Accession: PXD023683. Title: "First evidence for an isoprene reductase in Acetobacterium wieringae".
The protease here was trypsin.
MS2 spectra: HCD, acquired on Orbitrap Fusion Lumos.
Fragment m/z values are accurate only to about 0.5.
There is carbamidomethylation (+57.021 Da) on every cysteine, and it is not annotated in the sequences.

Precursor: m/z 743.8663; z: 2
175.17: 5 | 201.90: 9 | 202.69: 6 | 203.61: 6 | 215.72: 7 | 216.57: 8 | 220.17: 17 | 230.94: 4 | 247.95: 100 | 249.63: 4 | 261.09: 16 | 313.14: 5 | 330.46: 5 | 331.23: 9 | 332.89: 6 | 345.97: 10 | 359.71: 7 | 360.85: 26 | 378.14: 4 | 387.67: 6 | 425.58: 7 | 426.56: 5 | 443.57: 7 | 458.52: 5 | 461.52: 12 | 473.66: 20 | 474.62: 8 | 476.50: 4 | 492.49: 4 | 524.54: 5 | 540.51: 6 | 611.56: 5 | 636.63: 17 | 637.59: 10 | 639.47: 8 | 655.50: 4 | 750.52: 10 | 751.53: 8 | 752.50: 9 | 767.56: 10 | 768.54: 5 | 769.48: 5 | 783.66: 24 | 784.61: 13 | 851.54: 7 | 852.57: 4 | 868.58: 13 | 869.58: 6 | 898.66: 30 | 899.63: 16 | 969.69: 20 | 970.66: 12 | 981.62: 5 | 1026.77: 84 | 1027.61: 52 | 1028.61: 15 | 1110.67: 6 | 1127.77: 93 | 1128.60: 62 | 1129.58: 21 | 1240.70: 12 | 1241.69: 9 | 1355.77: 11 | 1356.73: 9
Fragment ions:
- 443.57: b4-H2O
- 461.52: b4
- 473.66: y4
- 474.62: y4 M+1
- 636.63: y5
- 783.66: y6
- 784.61: y6 M+1
- 851.54: b8
- 852.57: b8 M+1
- 898.66: y7
- 899.63: y7 M+1
- 969.69: y8
- 970.66: y8 M+1
- 1026.77: y9
- 1027.61: y9 M+1
- 1127.77: y10
- 1240.70: y11
- 1241.69: y11 M+1
- 1355.77: y12
- 1356.73: y12 M+1
Proposed sequence: MDITGADFYNVLK - almost certain
Molecular formula: C67H103N15O21S
Backbone bonds with an ion: 9 of 12
Precursor neutral mass: 1485.718 Da